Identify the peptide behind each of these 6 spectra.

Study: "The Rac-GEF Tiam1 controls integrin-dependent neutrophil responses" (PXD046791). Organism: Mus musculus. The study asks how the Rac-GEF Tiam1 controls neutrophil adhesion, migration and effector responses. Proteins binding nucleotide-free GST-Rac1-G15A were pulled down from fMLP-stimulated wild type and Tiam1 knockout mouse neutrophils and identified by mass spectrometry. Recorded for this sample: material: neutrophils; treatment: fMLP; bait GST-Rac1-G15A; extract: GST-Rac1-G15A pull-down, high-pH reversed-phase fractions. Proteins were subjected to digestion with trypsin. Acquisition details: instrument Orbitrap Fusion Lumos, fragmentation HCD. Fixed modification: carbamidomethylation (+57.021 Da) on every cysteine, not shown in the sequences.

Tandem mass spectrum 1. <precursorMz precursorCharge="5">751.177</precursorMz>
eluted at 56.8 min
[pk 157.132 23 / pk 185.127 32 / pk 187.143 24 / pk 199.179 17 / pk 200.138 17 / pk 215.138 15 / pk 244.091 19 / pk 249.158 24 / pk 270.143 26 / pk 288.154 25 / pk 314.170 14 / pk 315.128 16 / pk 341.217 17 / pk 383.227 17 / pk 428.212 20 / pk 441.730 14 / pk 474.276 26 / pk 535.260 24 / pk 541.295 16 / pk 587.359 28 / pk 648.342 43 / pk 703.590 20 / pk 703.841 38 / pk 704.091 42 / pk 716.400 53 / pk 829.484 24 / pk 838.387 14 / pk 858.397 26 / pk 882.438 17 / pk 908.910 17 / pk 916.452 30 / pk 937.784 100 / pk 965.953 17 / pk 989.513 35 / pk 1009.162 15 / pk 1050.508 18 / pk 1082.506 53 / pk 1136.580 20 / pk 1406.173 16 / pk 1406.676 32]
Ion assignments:
mz,ion
474.276,y4+
587.359,y5+ +L
716.400,y6+ +E
829.484,y7+ +I
989.513,y8+ +C
1136.580,y9+ +F
908.910,y15++
1082.506,y18++ +PHL
1406.173,y25++
937.784,y25+++
1009.162,y27+++ +TL
185.127,b2+ +LA
314.170,b3+ +E
428.212,b4+ +N
541.295,b5+ +L
1050.508,y18-CH4SO++
157.132,a2+
187.143,int(TL-CO)
215.138,int(TL)
244.091,int(EN)
270.143,int(SVT-H2O)
288.154,int(SVT)
315.128,int(AEN)
383.227,int(TLPA)
535.260,int(PAASHA)
1406.676,y25++ iso1
Match: LAENLSVTLPAASHAIPHLTTSEM[Oxidation]DFCIELGNKR (confidence 90%)
Elemental formula: C162H263N45O53S2
Taxon: Escherichia coli

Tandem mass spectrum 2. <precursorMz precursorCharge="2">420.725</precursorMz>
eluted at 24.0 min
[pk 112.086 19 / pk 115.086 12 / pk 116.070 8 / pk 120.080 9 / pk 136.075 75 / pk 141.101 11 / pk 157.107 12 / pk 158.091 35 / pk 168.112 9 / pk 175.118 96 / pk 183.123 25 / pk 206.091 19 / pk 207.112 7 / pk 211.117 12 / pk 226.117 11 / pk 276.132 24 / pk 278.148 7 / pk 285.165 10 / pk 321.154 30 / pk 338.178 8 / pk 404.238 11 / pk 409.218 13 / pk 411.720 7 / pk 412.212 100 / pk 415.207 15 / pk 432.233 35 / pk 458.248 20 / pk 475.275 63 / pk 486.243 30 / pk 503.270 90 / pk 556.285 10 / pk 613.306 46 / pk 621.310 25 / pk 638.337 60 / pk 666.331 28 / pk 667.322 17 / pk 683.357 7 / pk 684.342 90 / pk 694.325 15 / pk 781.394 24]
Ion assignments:
mz,ion
175.118,y1+ +R
338.178,y2+ +Y
409.218,y3+ +A
556.285,y4+ +F
613.306,y5+ +G
684.342,y6+ +A
285.165,b3+ +RAG
432.233,b4+ +F
503.270,b5+ +A
666.331,b6+ +Y
157.107,y1-H2O+
158.091,y1-NH3+
321.154,y2-NH3+
667.322,y6-NH3+
211.117,b2-NH3+
415.207,b4-NH3+
486.243,b5-NH3+
404.238,a4+
475.275,a5+
638.337,a6+
411.720,precursor-H2O++
412.212,precursor-NH3++
276.132,int(AGF)
112.086,Imm-R-NH3
120.080,Imm-F
136.075,Imm-Y
Match: RAGFAYR (confidence 99%)
Elemental formula: C38H57N13O9

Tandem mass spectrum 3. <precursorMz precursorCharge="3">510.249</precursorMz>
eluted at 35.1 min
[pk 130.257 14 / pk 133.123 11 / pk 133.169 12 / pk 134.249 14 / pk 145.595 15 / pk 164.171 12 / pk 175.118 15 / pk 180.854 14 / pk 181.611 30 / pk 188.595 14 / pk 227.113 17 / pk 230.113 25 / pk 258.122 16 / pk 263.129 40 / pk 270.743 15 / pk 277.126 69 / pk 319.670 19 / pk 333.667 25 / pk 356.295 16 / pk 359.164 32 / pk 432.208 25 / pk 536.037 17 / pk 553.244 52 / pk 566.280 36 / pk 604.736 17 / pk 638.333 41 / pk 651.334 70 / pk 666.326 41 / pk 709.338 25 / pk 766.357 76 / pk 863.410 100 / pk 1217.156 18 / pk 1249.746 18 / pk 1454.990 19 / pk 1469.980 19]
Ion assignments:
mz,ion
175.118,y1+ +R
709.338,y5+
766.357,y6+ +G
863.410,y7+ +P
432.208,y7++
359.164,b3+ +SRD
553.244,b5+ +HG
277.126,b5++
666.326,b6+ +L
333.667,b6++
227.113,b2-NH3+
638.333,a6+
258.122,int(AW)
Match: SRDHGLPGYNAWR (confidence 99%)
Elemental formula: C67H97N23O19

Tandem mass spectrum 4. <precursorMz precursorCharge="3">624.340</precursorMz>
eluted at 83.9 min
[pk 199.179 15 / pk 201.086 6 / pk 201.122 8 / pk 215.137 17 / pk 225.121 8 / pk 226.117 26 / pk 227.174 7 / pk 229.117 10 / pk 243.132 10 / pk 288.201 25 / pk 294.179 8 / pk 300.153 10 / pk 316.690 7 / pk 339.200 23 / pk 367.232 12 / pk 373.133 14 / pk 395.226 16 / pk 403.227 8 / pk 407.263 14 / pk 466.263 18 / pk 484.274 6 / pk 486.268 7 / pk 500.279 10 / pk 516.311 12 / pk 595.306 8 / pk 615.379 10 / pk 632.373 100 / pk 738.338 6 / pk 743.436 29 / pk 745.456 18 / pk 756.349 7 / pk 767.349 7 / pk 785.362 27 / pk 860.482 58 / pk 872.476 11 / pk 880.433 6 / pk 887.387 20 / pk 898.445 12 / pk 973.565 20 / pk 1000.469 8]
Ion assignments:
mz,ion
294.179,y2+ +FK
407.263,y3+ +L
632.373,y5+ +PQ
316.690,y5++
745.456,y6+ +I
860.482,y7+ +D
973.565,y8+ +I
243.132,b2+ +EL
300.153,b3+ +G
484.274,b5+ +LA
785.362,b8+ +EGD
898.445,b9+ +I
225.121,b2-H2O+
395.226,b4-H2O+
466.263,b5-H2O+
595.306,b6-H2O+
767.349,b8-H2O+
880.433,b9-H2O+
215.137,a2+
199.179,int(II-CO)
201.086,int(AE)
201.122,int(DI-CO)
226.117,int(PQ)
227.174,int(II)
229.117,int(DI)
339.200,int(IPQ)
373.133,int(AEGD)
486.268,int(PQLF)
Match: ELGLAEGDIIDIPQLFK (confidence 99%)
Elemental formula: C86H139N19O27

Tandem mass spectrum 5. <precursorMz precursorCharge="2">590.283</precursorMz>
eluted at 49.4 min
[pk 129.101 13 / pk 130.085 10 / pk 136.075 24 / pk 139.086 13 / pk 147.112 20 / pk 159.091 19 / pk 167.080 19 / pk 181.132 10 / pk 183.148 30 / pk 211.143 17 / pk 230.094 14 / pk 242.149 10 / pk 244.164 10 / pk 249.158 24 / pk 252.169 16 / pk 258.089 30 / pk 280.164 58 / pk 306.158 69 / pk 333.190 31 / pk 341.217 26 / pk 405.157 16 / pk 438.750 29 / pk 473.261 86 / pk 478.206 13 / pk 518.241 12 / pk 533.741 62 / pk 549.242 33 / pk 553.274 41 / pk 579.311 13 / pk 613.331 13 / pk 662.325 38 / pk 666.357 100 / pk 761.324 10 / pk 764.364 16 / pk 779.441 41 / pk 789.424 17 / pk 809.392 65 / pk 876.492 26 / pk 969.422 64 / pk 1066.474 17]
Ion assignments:
mz,ion
306.158,y2+ +MR
478.206,y4+ +GD
549.242,y5+ +A
662.325,y6+ +L
809.392,y7+ +F
969.422,y8+ +C
1066.474,y9+ +P
533.741,y9++
211.143,b2+ +IP
518.241,b4+ +CF
183.148,a2+
242.149,int(LAG)
405.157,int(PCF)
Match: IPCFLAGDMR (confidence 99%)
Elemental formula: C51H82N14O14S2
Taxon: Mus musculus

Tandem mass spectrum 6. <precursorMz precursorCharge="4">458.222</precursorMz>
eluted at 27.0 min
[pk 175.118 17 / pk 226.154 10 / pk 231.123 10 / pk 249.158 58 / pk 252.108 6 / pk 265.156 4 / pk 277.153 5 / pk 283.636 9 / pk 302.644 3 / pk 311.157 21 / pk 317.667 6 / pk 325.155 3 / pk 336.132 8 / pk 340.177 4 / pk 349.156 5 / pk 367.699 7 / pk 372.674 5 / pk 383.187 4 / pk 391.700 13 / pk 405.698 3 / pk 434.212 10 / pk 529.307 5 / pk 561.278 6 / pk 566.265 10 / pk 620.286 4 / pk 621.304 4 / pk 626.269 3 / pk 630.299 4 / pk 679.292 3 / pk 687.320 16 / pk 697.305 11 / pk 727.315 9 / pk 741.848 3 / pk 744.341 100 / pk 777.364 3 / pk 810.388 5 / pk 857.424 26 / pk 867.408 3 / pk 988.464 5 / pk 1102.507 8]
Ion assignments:
mz,ion
175.118,y1+ +R
529.307,y5+
265.156,y5++
744.341,b6+
372.674,b6++
857.424,b7+ +I
727.315,b6-NH3+
Match: KEEEIDIDVDDPAVSR (confidence 90%)
Elemental formula: C76H124N20O32
Taxon: Mus musculus